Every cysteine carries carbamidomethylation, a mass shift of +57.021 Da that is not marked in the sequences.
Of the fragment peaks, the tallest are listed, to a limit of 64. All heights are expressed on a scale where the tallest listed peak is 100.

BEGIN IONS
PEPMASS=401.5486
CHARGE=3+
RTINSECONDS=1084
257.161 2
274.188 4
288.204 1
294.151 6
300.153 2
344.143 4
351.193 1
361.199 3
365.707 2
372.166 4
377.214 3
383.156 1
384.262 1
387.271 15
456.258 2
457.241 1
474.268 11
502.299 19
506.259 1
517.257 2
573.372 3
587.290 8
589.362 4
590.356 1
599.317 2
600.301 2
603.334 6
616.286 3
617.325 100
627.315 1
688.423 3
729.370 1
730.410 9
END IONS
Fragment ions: y3 +TTR = 377.214; y4 +P = 474.268; b3 +YAH = 372.166; b5 +PF = 616.286; b6 +L = 729.370; y4-H2O = 456.258; y4-NH3 = 457.241
First choice: YAHPFLPTTR, highly likely, 90%
Modifications: none
Molecular formula: C57H83N15O14
Error: -0.4 ppm
Bond coverage: 4 of 9
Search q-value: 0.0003
Measured neutral mass: 1201.624 Da
Stretches of unproven order: Y1-H3, P4-F5, T8-R10
Further peaks fit a co-eluting peptide: ALDDLVR [z=2] - y2 = 274.188; b3 = 300.153; y3 = 387.271; y4 = 502.299; y5 = 617.325; y6 = 730.410

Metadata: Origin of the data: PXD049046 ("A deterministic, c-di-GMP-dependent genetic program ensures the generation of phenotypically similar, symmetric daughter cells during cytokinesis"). Source species: Myxococcus xanthus. Enzymatic digestion was performed using trypsin. These are HCD spectra acquired on Orbitrap Exploris 480.